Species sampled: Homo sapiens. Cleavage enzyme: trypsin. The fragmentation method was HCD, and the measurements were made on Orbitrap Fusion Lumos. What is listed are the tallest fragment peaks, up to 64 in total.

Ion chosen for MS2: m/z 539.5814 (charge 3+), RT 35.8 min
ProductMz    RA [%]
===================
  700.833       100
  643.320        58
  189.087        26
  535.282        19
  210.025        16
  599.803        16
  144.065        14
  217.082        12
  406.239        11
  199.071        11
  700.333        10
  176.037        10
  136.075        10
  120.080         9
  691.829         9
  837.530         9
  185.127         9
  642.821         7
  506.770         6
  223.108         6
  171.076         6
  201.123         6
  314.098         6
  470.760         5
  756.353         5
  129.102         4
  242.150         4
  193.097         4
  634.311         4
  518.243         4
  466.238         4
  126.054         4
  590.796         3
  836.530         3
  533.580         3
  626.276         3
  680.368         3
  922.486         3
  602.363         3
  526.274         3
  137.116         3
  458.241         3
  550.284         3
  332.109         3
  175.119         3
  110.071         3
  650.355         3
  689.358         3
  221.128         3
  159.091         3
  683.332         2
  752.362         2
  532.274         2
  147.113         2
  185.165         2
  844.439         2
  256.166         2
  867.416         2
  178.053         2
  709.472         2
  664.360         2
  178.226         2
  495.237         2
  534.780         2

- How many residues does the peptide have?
  Number of residues: 13.

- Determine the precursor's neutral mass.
  Subtract 1.00728 from the m/z and multiply the result by 3: 1615.722 Da.

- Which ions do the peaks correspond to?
  * 120.080 = immonium F
* 185.127 = y1+
* 189.087 = a2+
* 199.071 = b2-H2O+
* 217.082 = b2+
* 314.098 = b3-H2O+
* 332.109 = b3+
* 406.239 = y6++
* 470.760 = y7++
* 526.274 = y8-H2O++
* 532.274 = y4+
* 533.580 = precursor-H2O+++
* 535.282 = y8++
* 590.796 = y9-H2O++
* 599.803 = y9++
* 634.311 = y10-H2O++
* 643.320 = y10++
* 680.368 = y5-H2O+
* 691.829 = y11-H2O++
* 700.833 = y11++

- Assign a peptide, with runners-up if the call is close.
  DTDSEEEIR(+10.01)EAFR(+10.01)
How sure: confident

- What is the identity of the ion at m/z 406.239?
  m/z 406.239 represents y6++, namely the last 6 residues (IREAFR), charge 2+.

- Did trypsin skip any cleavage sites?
  No missed cleavages.